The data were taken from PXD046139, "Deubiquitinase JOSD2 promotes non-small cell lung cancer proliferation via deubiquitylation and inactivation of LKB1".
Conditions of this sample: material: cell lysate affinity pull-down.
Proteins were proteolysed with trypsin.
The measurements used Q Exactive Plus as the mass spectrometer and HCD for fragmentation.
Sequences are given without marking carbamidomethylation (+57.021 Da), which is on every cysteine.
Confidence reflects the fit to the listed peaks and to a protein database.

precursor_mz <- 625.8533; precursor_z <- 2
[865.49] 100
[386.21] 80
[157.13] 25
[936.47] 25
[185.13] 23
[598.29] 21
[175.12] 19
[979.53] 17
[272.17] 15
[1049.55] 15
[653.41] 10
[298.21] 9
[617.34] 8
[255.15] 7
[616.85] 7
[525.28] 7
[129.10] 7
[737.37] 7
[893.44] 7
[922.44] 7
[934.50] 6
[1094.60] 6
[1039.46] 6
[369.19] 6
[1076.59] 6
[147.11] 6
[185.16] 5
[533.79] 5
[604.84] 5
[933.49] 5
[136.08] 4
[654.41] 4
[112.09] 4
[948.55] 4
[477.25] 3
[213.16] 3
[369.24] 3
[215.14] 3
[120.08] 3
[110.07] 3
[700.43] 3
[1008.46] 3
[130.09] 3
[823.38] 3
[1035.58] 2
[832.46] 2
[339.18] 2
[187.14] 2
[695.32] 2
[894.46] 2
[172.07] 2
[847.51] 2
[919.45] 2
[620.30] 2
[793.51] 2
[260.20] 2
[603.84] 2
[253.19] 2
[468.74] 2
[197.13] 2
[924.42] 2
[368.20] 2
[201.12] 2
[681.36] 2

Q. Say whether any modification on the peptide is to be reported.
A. No, none to report.

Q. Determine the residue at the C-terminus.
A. R, that is, arginine.

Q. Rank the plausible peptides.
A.
  AIIAQRPDNPR	very strong, 99%

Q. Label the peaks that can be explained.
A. 112.09 (imm. R-NH3); 157.13 (a2); 175.12 (y1); 185.13 (b2); 255.15 (y2-NH3); 272.17 (y2); 298.21 (b3); 368.20 (y3-H2O); 369.19 (y3-NH3); 369.24 (b4); 386.21 (y3); 468.74 (y8-NH3++); 477.25 (y8++); 525.28 (y9-NH3++); 533.79 (y9++); 598.29 (y5); 616.85 (precursor-H2O++); 617.34 (precursor-NH3++); 653.41 (b6); 737.37 (y6-NH3); 865.49 (b8); 936.47 (y8-NH3); 979.53 (b9); 1049.55 (y9-NH3); 1076.59 (b10)

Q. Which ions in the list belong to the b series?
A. b2, b3, b4, b6, b8, b9 and b10.

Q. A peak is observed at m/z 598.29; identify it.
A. The annotation at m/z 598.29 is y5, which stands for the last 5 residues (PDNPR), charge 1+.

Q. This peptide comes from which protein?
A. Drebrin (DBN1, Q16643), residues 281 to 291.